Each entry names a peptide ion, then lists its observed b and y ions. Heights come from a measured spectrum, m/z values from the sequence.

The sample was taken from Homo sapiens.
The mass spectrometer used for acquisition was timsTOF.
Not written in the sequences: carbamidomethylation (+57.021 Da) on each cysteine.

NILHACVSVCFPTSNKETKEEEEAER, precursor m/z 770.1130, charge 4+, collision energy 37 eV
<pre>
341.218,33 (b_3)
375.199,35 (y_3)
478.277,12 (b_4)
549.314,45 (b_5)
633.284,55 (y_5)
689.328,36 (y_11++)
709.345,51 (b_6)
762.326,56 (y_6)
789.866,61 (y_13++)
808.413,100 (b_7)
888.916,59 (y_15++)
891.369,39 (y_7)
895.445,48 (b_8)
962.450,30 (y_16++)
994.514,44 (b_9)
1042.465,60 (y_17++)
1120.512,15 (y_9)
1135.516,32 (y_19++)
1154.545,24 (b_10)
1301.613,46 (b_11)
</pre>

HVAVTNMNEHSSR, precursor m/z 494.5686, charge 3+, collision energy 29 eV
<pre>
243.625,48 (y_4++)
308.172,35 (b_3)
349.183,82 (y_3)
407.240,47 (b_4)
486.242,100 (y_4)
487.709,45 (y_8++)
508.288,81 (b_5)
538.233,42 (y_9++)
587.767,23 (y_10++)
610.777,19 (b_11++)
615.284,23 (y_5)
622.331,65 (b_6)
623.286,52 (y_11++)
654.294,33 (b_12++)
672.820,51 (y_12++)
729.327,52 (y_6)
753.371,23 (b_7)
860.368,29 (y_7)
867.414,18 (b_8)
974.411,24 (y_8)
996.457,9 (b_9)
1075.458,35 (y_9)
1174.527,36 (y_10)
</pre>

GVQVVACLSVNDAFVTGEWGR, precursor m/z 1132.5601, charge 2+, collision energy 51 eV
<pre>
384.224,100 (b_4)
483.293,98 (b_5)
705.331,23 (y_6)
714.360,67 (b_7)
804.400,13 (y_7)
914.476,38 (b_9)
1022.505,27 (y_9)
1251.575,25 (y_11)
1437.676,75 (y_13)
</pre>

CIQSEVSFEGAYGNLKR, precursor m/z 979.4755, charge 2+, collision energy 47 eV
<pre>
402.181,100 (b_3)
489.213,73 (b_4)
587.362,84 (y_5)
618.255,26 (b_5)
804.356,44 (b_7)
878.484,46 (y_8)
951.424,95 (b_8)
1007.527,45 (y_9)
1208.525,64 (b_11)
1241.627,82 (y_11)
1340.696,63 (y_12)
</pre>

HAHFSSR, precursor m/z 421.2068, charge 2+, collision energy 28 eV
<pre>
349.183,76 (y_3)
496.251,67 (y_4)
580.263,57 (b_5)
633.310,100 (y_5)
704.347,56 (y_6)
</pre>

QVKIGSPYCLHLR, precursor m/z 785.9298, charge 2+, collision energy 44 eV
<pre>
288.203,67 (y_2)
425.262,88 (y_3)
526.335,76 (b_5)
873.483,100 (b_8)
958.493,86 (y_7)
1045.525,70 (y_8)
1146.598,28 (b_10)
1215.630,20 (y_10)
</pre>

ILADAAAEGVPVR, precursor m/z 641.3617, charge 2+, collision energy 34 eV
<pre>
227.175,61 (b_2)
274.187,31 (y_2)
298.213,41 (b_3)
371.240,100 (y_3)
413.239,33 (b_4)
470.309,59 (y_4)
484.277,45 (b_5)
527.330,90 (y_5)
555.314,35 (b_6)
656.373,53 (y_6)
727.410,62 (y_7)
755.393,12 (b_8)
798.447,89 (y_8)
812.415,26 (b_9)
869.484,56 (y_9)
911.483,17 (b_10)
984.511,53 (y_10)
1055.548,75 (y_11)
1107.604,16 (b_12)
1168.632,27 (y_12)
</pre>

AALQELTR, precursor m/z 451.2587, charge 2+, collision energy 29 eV
<pre>
384.224,18 (b_4)
389.251,17 (y_3)
513.267,19 (b_5)
518.293,37 (y_4)
626.351,26 (b_6)
646.352,100 (y_5)
727.398,20 (b_7)
759.436,27 (y_6)
830.473,13 (y_7)
</pre>

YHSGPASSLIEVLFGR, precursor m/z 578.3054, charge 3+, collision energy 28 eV
<pre>
232.140,48 (y_2)
301.130,20 (b_2)
445.183,52 (b_4)
492.293,80 (y_4)
591.361,45 (y_5)
613.273,42 (b_6)
700.305,100 (b_7)
720.404,93 (y_6)
787.337,49 (b_8)
833.488,29 (y_7)
900.421,10 (b_9)
1013.505,49 (b_10)
1142.548,53 (b_11)
</pre>